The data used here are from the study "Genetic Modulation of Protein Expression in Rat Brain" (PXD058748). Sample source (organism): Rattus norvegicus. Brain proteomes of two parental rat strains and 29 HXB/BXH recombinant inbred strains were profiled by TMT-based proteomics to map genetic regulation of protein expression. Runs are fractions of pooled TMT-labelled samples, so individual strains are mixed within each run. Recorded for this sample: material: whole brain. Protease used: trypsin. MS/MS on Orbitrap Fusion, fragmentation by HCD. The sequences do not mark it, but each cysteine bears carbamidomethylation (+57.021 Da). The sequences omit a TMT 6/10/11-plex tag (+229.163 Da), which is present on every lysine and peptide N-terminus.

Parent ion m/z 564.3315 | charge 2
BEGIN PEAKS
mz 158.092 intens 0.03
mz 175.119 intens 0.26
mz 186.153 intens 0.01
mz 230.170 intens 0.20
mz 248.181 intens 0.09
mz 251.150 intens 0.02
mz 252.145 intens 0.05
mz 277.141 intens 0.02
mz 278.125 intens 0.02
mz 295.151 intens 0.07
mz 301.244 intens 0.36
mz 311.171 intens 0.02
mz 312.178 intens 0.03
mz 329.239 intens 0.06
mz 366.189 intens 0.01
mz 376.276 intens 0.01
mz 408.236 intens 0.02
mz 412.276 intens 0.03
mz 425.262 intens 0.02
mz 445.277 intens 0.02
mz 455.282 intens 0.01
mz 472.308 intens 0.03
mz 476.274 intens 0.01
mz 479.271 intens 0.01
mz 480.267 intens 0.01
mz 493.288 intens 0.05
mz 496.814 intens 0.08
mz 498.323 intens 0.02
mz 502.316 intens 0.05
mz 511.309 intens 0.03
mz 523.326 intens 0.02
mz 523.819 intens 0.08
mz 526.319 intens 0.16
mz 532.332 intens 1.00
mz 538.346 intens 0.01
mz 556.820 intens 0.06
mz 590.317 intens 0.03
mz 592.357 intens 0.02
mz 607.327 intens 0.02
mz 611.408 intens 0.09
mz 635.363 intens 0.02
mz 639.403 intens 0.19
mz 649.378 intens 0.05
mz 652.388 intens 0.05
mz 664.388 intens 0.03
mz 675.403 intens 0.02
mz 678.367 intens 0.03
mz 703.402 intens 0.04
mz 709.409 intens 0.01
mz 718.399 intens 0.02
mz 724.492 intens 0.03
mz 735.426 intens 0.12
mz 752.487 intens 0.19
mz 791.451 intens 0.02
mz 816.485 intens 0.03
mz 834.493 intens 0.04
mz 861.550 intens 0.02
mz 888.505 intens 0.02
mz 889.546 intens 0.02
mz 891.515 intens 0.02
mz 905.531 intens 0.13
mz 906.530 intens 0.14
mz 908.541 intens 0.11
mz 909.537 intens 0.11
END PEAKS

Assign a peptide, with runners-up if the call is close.
VM[+15.9949]NILHR
P(correct): 99%

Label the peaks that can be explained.
y1 at 175.119 | y2 at 312.178 | y3 at 425.262 | y4 at 538.346 | y5 at 652.388 | b1 at 329.239 | b2 at 476.274 | b3 at 590.317 | b4 at 703.402 | b5 at 816.485 | y1-NH3 at 158.092 | y2-NH3 at 295.151 | y3-NH3 at 408.236 | y5-NH3 at 635.363 | y6-CH4SO at 735.426 | b2-CH4SO at 412.276 | b3-CH4SO at 526.319 | b4-CH4SO at 639.403 | b5-CH4SO at 752.487 | b6-CH4SO at 889.546 | a1 at 301.244 | a4 at 675.403 | precursor-CH4SO^2 at 532.332 | whole tag at 230.170

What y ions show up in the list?
y1, y2, y3, y4 and y5.